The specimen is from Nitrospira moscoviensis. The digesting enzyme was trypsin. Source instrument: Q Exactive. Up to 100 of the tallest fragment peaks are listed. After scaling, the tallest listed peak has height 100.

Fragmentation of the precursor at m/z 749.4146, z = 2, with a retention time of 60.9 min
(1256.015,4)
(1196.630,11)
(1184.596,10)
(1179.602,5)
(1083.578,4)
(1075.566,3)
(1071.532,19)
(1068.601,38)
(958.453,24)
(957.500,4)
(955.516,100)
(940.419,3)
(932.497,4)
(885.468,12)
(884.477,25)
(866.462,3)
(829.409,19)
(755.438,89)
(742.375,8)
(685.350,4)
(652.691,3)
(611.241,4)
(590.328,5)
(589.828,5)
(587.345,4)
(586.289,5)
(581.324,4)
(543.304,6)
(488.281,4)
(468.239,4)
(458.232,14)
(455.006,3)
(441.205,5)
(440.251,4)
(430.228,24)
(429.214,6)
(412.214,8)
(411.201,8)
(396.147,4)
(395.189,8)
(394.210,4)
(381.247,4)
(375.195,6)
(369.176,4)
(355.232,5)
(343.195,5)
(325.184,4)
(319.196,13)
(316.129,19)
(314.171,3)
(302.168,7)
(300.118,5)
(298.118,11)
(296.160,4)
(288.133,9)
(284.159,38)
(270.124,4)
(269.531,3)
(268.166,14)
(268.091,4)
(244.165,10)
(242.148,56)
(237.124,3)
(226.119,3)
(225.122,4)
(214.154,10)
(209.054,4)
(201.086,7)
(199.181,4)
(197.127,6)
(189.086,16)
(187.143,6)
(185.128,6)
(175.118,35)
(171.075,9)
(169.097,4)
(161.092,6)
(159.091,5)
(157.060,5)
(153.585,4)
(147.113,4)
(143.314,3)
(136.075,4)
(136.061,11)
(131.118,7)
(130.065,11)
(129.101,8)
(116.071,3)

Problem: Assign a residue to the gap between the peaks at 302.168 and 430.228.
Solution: Difference 128.060, in line with glutamine (Q) (residue mass 128.059).

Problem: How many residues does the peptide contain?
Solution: It has 14 residues.

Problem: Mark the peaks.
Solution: y(1) +R at 175.118, y(3) +AE at 375.195, y(4) +I at 488.281, y(5) +V at 587.345, y(7) +PA at 755.438, y(8) +E at 884.477, y(9) +A at 955.516, y(10) +I at 1068.601, b(2) +ST at 189.086, b(3) +L at 302.168, b(4) +Q at 430.228, b(5) +I at 543.304, y(8)-H2O at 866.462, y(11)-H2O^2 at 589.828, b(2)-H2O at 171.075, b(3)-H2O at 284.159, b(4)-H2O at 412.214, a(2) at 161.092, internal PA at 169.097, internal IA at 185.128, internal AE at 201.086, internal LQ-CO at 214.154, internal LQ at 242.148, internal PAV at 268.166, internal IAE-H2O at 296.160, internal IAE at 314.171, internal TLQ-H2O at 325.184, internal TLQ at 343.195, internal LQI at 355.232, internal AEPA at 369.176, internal PAVI at 381.247, internal PAVIAE at 581.324, y(11)-H2O^2 13C at 590.328

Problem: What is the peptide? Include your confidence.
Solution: {"STLQIAEPAVIAER": "confident, 99%"}
Probably mixed in: EWIIESGVQPGER (2+), giving b(2) at 316.129, b(3) at 429.214, y(4) at 458.232, y(5) at 586.289, y(7) at 742.375, y(8) at 829.409, y(9) at 958.453, y(10) at 1071.532